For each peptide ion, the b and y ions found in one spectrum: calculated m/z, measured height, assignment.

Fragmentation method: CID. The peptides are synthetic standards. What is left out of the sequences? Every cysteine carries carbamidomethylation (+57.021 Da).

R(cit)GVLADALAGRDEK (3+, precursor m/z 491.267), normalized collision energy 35
157.595 10 b3++
276.155 310 y2
314.182 20 b3
338.175 20 y6++
394.717 20 y7++
430.235 200 y8++
523.267 539 y10++
579.809 999 y11++
598.823 250 b12++
604.305 30 y5
613.330 10 b6
629.344 170 y12++
657.854 200 y13++
663.344 20 b13++
675.342 40 y6

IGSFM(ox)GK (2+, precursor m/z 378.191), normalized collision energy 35
147.113 10 y1
171.113 270 b2
204.134 30 y2
258.145 50 b3
293.139 40 y5++
321.649 30 y6++
351.170 100 y3
498.238 110 y4
552.249 20 b5
585.270 789 y5
609.270 10 b6
642.292 999 y6

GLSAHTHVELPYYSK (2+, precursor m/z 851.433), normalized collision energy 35
397.208 190 y3
466.241 120 b5
523.275 50 b10++
560.271 60 y4
567.289 220 b6
568.293 60 y9++
618.817 20 y10++
653.333 80 b12++
657.324 999 y5
687.346 160 y11++
704.347 170 b7
722.865 80 y12++
734.865 170 b13++
766.381 170 y13++
770.408 320 y6
778.381 150 b14++
803.416 240 b8
822.923 60 y14++
899.451 360 y7
932.458 430 b9
998.519 230 y8
1045.542 829 b10
1135.578 420 y9
1142.595 30 b11
1236.626 360 y10
1305.659 160 b12
1373.685 80 y11
1444.722 10 y12
1468.722 140 b13
1531.754 10 y13
1555.754 30 b14

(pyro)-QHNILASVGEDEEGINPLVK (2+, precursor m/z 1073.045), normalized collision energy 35
363.141 250 b3
456.318 160 y4
476.225 619 b4
570.361 150 y5
589.309 500 b5
638.794 20 b12++
660.346 529 b6
683.445 20 y6
731.826 30 b14++
740.466 150 y7
747.378 60 b7
788.368 20 b15++
845.389 10 b16++
846.447 20 b8
869.509 90 y8
893.916 30 b17++
903.468 70 b9
950.458 20 b18++
998.552 130 y9
999.992 90 b19++
1032.511 90 b10
1113.579 140 y10
1147.538 70 b11
1242.621 120 y11
1276.580 50 b12
1299.643 999 y12
1398.711 230 y13
1405.623 100 b13
1462.645 40 b14
1485.743 529 y14
1556.780 340 y15
1575.729 180 b15
1669.864 180 y16
1689.771 150 b16
1782.948 10 y17
1899.908 20 b18
1998.977 20 b19

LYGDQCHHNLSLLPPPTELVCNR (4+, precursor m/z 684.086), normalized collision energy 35
274.634 20 y4++
277.155 30 b2
289.162 10 y2
331.176 10 y5++
437.679 10 b7++
449.203 290 b4
480.223 20 b12+++
506.209 20 b8++
517.917 60 b13+++
543.274 20 y9++
548.261 300 y4
550.268 240 b14+++
563.230 60 b9++
577.262 10 b5
582.619 779 b15+++
591.800 100 y10++
614.970 60 b16+++
619.772 180 b10++
620.665 20 y16+++
648.342 80 y11++
661.345 150 y5
663.288 80 b11++
666.351 130 y17+++
691.667 70 b18+++
704.884 30 y12++
719.830 250 b12++
729.362 190 b19+++
748.401 10 y13++
762.381 360 y19+++
776.372 999 b13++
790.388 40 y6
815.728 50 b21+++
824.899 170 b14++
853.742 20 b22+++
873.425 70 b15++
874.351 30 b7
891.435 30 y7
921.951 30 b16++
972.475 60 b17++
988.488 30 y8
1011.410 20 b8
1036.997 180 b18++
1093.539 70 b19++

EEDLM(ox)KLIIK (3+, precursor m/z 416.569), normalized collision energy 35
147.113 30 y1
260.197 210 y2
307.734 270 y5++
373.281 779 y3
374.119 110 b3
381.251 789 y6++
437.793 290 y7++
438.213 100 b7++
486.365 190 y4
487.203 40 b4
494.755 20 b8++
495.307 999 y8++
551.297 20 b9++
559.828 20 y9++

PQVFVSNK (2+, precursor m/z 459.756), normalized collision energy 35
147.113 30 y1
226.119 569 b2
261.156 30 y2
297.666 20 y5++
325.187 260 b3
348.188 140 y3
411.229 30 y7++
447.256 140 y4
472.255 50 b4
571.324 110 b5
594.325 500 y5
658.356 40 b6
693.393 999 y6
772.399 40 b7
821.452 150 y7

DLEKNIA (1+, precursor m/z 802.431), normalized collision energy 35
358.161 70 b3
445.277 70 y4
486.256 90 b4
574.320 50 y5
600.299 220 b5
687.404 100 y6
713.383 999 b6

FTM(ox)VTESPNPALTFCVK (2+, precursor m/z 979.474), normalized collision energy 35
396.159 69 b3
406.212 97 y3
495.227 83 b4
525.276 28 y9++
553.280 194 y4
596.275 97 b5
617.318 14 y11++
654.328 444 y5
681.840 14 y12++
725.317 153 b6
732.364 28 y13++
767.412 166 y6
781.898 14 y14++
812.349 250 b7
838.449 69 y7
855.415 139 y15++
905.939 97 y16++
909.402 42 b8
935.502 458 y8
1023.445 125 b9
1049.545 83 y9
1120.498 28 b10
1146.598 999 y10
1191.535 97 b11
1233.630 777 y11
1304.619 250 b12
1362.672 278 y12
1405.667 83 b13
1463.720 305 y13
1552.735 55 b14
1562.788 83 y14
1811.834 83 b16

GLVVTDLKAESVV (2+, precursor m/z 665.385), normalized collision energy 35
270.181 91 b3
304.187 91 y3
369.250 136 b4
470.297 136 b5
504.266 45 y5
557.311 454 b11++
580.332 45 y11++
585.324 91 b6
606.845 999 b12++
632.361 182 y6
636.874 182 y12++
698.408 182 b7
745.445 91 y7
826.503 136 b8
860.472 272 y8
897.540 45 b9
961.520 272 y9
1026.583 454 b10
1060.589 91 y10
1113.615 318 b11
1212.683 45 b12

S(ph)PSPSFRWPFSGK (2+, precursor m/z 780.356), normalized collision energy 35
535.287 40 y5
536.175 10 b5
556.288 10 y9++
604.814 280 y10++
635.276 10 b10++
648.330 480 y11++
696.857 999 y12++
707.303 30 b12++
721.367 30 y6
839.345 10 b7
877.468 10 y7
1024.536 10 y8
1025.424 30 b8
1208.621 70 y10

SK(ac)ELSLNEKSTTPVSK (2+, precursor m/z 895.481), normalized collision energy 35
258.145 60 b2
333.213 40 y3
387.187 549 b3
424.248 20 y8++
430.266 979 y4
472.240 30 b8++
500.271 160 b4
531.314 180 y5
536.288 20 b9++
545.791 30 y10++
579.804 20 b10++
587.304 80 b5
602.333 80 y11++
630.328 10 b11++
632.361 180 y6
645.849 60 y12++
680.851 20 b12++
700.388 70 b6
702.391 350 y13++
719.393 639 y7
729.378 10 b13++
766.912 430 y14++
778.912 40 b14++
814.430 80 b7
822.428 60 b15++
847.488 549 y8
851.965 110 y15++
943.473 250 b8
976.531 320 y9
1071.568 110 b9
1090.574 909 y10
1158.600 170 b10
1203.658 519 y11
1259.648 190 b11
1290.690 999 y12
1360.695 799 b12
1403.774 380 y13
1532.817 280 y14
1556.817 220 b14
1643.849 60 b15

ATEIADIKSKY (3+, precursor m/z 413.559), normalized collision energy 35
173.092 80 b2
182.081 30 y1
319.697 420 y5++
377.211 20 y6++
469.271 150 y8++
525.303 100 y4
529.298 90 b10++
533.793 999 y9++
584.316 140 y10++
601.283 30 b6

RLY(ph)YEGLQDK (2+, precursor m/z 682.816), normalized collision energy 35
262.140 230 y2
270.192 30 b2
390.198 130 y3
403.168 20 b5++
431.678 20 b6++
488.220 40 b7++
503.282 70 y4
513.222 80 b3
552.250 30 b8++
560.304 549 y5
604.765 40 y9++
609.763 40 b9++
676.285 130 b4
689.346 20 y6
805.328 809 b5
852.410 60 y7
862.349 430 b6
975.434 999 b7
1095.439 40 y8
1103.492 929 b8
1208.523 60 y9
1218.519 759 b9